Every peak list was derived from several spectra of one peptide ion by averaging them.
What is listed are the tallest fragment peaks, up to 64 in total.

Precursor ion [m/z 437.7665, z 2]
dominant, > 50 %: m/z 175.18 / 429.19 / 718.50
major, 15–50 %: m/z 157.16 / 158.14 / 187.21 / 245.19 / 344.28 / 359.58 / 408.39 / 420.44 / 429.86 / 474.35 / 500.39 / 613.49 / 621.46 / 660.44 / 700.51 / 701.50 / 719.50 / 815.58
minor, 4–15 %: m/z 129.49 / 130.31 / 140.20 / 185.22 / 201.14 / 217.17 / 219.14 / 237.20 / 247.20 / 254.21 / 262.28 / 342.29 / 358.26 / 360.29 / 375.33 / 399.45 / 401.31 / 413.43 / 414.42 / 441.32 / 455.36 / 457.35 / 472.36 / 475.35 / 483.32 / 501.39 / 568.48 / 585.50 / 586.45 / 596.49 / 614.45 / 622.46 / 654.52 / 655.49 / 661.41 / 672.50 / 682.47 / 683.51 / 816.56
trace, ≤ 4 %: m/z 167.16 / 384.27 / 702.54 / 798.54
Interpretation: RPFVLSR
Chance of being right: 99%
Also possible: n/a
Modifications: none; Monoisotopic mass: 873.5185 Da; Explained intensity: 63%; Bond coverage: 6 of 6
Ion assignments: 175.18 (y1+ +R) | 262.28 (y2+ +S) | 375.33 (y3+ +L) | 474.35 (y4+ +V) | 621.46 (y5+ +F) | 718.50 (y6+ +P) | 254.21 (b2+ +RP) | 401.31 (b3+ +F) | 500.39 (b4+ +V) | 613.49 (b5+ +L) | 700.51 (b6+ +S) | 157.16 (y1-H2O+) | 245.19 (y2-NH3+) | 358.26 (y3-NH3+) | 457.35 (y4-NH3+) | 237.20 (b2-NH3+) | 384.27 (b3-NH3+) | 483.32 (b4-NH3+) | 596.49 (b5-NH3+) | 682.47 (b6-H2O+) | 683.51 (b6-NH3+) | 472.36 (a4+) | 585.50 (a5+) | 672.50 (a6+) | 429.19 (parent-H2O++) | 475.35 (y4+ isotope) | 501.39 (b4+ isotope) | 614.45 (b5+ isotope) | 622.46 (y5+ isotope) | 719.50 (y6+ isotope)

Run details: The analysed material came from Zea mays. Peptide fragmentation: HCD. Fragments were measured at unit resolution, so match them within 0.5 m/z.